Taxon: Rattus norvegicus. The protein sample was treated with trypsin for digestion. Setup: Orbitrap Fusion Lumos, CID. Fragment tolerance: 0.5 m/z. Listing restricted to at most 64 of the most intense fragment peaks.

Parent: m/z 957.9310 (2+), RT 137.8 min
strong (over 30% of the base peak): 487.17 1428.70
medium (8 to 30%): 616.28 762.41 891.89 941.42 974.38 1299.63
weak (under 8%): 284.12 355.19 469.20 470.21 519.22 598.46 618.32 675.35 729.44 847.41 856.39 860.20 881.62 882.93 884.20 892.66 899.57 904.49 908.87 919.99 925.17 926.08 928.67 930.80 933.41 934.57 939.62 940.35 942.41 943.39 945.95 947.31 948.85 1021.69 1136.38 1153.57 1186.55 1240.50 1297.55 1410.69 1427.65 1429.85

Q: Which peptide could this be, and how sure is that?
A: (+229.16)-EC(+57.02)VGSPDPDLEPGEAN
ID confidence: 0.99

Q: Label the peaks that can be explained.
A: y5-NH3 (470.21) | y5 (487.17) | y6 (616.28) | b3 (618.32) | b4 (675.35) | b5 (762.41) | y9 (941.42) | y9 iso1 (942.41) | p-H2O^2 (948.85) | b7 (974.38) | y11 (1153.57) | b9 (1186.55) | y12 (1240.50) | y13 (1297.55) | b10 (1299.63) | b11-H2O (1410.69) | b11 (1428.70) | b11 iso1 (1429.85)

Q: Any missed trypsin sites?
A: Missed sites: 0.

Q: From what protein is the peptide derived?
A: GRIP1-associated protein 1 (Gripap1, Q9JHZ4), residues 822 to 837.